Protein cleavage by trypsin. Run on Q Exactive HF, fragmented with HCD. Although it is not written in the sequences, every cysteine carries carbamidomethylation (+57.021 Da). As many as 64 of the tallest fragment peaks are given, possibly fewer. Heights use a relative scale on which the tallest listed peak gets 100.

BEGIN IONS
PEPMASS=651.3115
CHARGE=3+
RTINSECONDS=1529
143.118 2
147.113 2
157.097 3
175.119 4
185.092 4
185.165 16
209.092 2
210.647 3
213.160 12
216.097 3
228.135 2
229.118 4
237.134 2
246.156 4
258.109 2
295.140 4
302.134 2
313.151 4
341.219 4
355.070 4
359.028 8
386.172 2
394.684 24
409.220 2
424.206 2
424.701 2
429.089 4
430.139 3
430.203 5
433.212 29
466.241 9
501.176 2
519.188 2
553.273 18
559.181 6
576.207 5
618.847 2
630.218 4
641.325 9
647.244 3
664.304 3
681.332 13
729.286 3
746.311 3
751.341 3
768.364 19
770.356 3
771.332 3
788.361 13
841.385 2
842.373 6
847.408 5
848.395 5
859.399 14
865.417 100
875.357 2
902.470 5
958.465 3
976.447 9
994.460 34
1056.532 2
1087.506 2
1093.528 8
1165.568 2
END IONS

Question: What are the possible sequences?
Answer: IVQEGNM[Oxidation]AVEPSQSGYAR
P(correct): 99%
Other candidates: none found

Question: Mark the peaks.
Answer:
internal PS-CO: 157.097
y(1): 175.119
internal PS: 185.092
a(2): 185.165
b(2): 213.160
internal SQ: 216.097
internal VQ: 228.135
internal VE: 229.118
y(2): 246.156
internal QE: 258.109
internal PSQ-H2O: 295.140
internal PSQ: 313.151
b(3): 341.219
y(3): 409.220
y(8)-H2O^2+: 424.206
y(8)-NH3^2+: 424.701
y(8)^2+: 433.212
y(4): 466.241
y(5): 553.273
b(6): 641.325
y(6)-NH3: 664.304
y(6): 681.332
y(7)-NH3: 751.341
y(7): 768.364
b(7)-H2O: 770.356
b(7)-NH3: 771.332
b(7): 788.361
b(8)-H2O: 841.385
b(8)-NH3: 842.373
y(8)-H2O: 847.408
y(8)-NH3: 848.395
b(8): 859.399
y(8): 865.417
b(9): 958.465
y(9)-H2O: 976.447
y(9): 994.460
b(10): 1087.506
y(10): 1093.528

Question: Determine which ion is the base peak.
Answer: m/z: 865.417 | Ion: y(8) | Description: the last 8 residues (PSQSGYAR), charge 1+